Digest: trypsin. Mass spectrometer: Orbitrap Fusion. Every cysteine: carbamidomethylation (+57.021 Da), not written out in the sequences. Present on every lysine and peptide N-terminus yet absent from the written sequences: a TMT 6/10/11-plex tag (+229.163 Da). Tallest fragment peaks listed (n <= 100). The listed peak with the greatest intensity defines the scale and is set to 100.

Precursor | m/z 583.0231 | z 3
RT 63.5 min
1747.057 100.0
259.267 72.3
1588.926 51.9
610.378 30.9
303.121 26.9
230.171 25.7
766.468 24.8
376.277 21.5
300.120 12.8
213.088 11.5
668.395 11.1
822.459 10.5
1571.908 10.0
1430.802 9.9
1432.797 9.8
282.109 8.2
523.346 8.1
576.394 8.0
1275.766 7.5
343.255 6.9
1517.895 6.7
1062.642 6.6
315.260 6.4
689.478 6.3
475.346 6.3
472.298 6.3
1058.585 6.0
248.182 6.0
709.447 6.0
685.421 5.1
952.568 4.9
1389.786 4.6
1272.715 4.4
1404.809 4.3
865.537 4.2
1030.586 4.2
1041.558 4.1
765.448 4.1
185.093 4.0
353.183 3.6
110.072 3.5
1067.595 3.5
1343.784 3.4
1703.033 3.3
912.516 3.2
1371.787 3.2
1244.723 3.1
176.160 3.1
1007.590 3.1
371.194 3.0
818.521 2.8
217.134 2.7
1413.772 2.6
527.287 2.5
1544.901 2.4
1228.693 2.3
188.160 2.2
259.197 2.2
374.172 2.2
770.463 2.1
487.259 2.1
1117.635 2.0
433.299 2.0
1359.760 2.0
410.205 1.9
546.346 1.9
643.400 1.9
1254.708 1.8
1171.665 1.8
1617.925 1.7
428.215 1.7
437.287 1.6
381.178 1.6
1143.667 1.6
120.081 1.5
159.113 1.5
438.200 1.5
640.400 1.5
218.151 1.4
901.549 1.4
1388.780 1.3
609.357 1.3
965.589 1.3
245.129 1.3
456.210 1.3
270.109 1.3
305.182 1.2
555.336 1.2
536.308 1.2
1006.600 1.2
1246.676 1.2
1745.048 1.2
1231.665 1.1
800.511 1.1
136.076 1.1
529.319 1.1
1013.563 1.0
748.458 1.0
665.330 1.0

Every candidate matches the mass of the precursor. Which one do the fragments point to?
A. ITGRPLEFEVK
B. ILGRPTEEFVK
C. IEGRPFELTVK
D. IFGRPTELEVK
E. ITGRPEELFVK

Candidate C, IEGRPFELTVK.

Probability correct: 99%
Marked peaks:
ion	m/z
y1	376.277
y2	475.346
y3	576.394
y4	689.478
y5	818.521
y6	965.589
y7	1062.642
y9	1275.766
y10	1404.809
b1	343.255
b2	472.298
b3	529.319
b4	685.421
b7	1058.585
b8	1171.665
b9	1272.715
b10	1371.787
y5-H2O	800.511
b4-NH3	668.395
b5-NH3	765.448
b6-NH3	912.516
b7-NH3	1041.558
b9-H2O	1254.708
a1	315.260
a7	1030.586
a9	1244.723
a10	1343.784
precursor	1747.057
immonium F	120.081
tag ion	230.171